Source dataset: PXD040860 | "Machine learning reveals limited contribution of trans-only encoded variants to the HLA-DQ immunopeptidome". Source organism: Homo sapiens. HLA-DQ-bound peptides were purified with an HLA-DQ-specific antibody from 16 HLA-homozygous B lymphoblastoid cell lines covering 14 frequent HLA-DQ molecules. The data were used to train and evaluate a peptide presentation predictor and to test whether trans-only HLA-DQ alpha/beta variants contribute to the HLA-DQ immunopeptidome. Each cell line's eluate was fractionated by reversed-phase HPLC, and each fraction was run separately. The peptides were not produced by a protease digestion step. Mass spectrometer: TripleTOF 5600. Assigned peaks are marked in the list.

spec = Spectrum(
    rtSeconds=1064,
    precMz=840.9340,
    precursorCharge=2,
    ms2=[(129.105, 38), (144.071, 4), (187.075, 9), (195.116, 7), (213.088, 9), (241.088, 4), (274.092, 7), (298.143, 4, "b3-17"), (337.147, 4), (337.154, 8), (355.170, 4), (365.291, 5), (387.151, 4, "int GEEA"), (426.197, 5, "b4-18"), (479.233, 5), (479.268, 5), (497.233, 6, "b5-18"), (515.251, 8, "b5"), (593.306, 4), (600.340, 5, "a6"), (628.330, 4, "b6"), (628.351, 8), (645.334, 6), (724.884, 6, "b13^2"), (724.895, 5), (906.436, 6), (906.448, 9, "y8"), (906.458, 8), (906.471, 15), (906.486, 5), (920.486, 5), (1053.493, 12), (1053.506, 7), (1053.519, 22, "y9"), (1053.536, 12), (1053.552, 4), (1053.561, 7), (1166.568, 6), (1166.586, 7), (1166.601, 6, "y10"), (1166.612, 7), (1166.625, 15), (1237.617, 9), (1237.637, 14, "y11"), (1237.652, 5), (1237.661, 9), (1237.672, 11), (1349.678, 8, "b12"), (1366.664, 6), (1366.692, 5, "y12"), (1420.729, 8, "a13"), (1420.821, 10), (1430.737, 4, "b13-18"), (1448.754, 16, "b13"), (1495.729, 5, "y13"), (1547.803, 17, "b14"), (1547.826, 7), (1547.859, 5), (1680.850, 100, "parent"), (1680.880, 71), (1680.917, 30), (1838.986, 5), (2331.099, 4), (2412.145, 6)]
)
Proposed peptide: KGEEALFTTRESVVD, high, 99%
Modifications: none
Chemical formula: C72H117N19O27
Calculated mass: 1679.8366 Da
Mass error: +10.0 ppm
Intensity explained: 38%
Residues the ladder does not order: K1-G2, T8-S12